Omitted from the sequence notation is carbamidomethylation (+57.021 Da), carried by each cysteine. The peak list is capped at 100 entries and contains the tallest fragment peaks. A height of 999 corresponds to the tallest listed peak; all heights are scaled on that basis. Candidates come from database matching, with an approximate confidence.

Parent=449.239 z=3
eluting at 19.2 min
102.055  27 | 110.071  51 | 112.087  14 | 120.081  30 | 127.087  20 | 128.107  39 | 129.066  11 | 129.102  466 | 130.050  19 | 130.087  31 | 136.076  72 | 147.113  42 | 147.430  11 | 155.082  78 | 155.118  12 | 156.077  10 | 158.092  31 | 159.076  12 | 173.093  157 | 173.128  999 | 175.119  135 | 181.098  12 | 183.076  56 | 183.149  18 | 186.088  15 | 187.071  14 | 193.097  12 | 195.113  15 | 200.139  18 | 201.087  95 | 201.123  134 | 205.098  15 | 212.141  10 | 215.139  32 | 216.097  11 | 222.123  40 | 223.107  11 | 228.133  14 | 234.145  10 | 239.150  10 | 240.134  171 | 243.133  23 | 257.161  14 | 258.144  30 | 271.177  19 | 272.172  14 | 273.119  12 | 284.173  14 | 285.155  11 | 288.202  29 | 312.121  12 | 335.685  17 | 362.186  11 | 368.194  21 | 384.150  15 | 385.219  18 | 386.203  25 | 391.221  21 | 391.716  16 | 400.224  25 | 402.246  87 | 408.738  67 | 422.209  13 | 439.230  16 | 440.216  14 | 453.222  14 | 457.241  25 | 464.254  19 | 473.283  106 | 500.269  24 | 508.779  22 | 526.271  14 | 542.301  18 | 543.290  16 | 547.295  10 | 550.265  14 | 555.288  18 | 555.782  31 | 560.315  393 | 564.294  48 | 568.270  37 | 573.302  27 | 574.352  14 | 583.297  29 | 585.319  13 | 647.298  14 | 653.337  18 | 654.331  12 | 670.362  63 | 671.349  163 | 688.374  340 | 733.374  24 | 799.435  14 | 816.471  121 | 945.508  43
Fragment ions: 175.12 y1 +R | 288.20 y2 +L | 402.25 y3 +N | 473.28 y4 +A | 560.32 y5 +S | 688.37 y6 +Q | 816.47 y7 +K | 408.74 y7 2+ | 945.51 y8 +E | 508.78 y9 2+ +A | 573.30 y10 2+ +E | 201.12 b2 +SL | 158.09 y1-NH3 | 271.18 y2-NH3 | 385.22 y3-NH3 | 542.30 y5-H2O | 543.29 y5-NH3 | 670.36 y6-H2O | 671.35 y6-NH3 | 335.69 y6-H2O 2+ | 799.44 y7-NH3 | 400.22 y7-NH3 2+ | 464.25 y8-H2O 2+ | 500.27 y9-NH3 2+ | 564.29 y10-H2O 2+ | 173.13 a2 | 159.08 int. SA | 173.09 int. EA-CO | 183.08 int. EA-H2O | 186.09 int. AN | 200.14 int. NL-CO | 201.09 int. EA | 215.14 int. LE-CO | 216.10 int. QS | 228.13 int. NL | 240.13 int. EK-H2O | 243.13 int. LE | 257.16 int. KQ | 258.14 int. EK | 273.12 int. SAN | 368.19 int. EKQ-H2O | 386.20 int. EKQ | 457.24 int. AEKQ | 102.06 E immonium | 112.09 R-NH3 immonium
Rank 1: SLEAEKQSANLR (0.99)
PTMs: none
Elemental formula: C55H96N18O21
Monoisotopic mass: 1344.6997 Da
Explained intensity: 72%
Bonds covered: 10 of 11
Order taken from the database: S1-L2

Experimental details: The sample: run type: standard. Acquired with HCD fragmentation. The sample consists of synthetic peptides.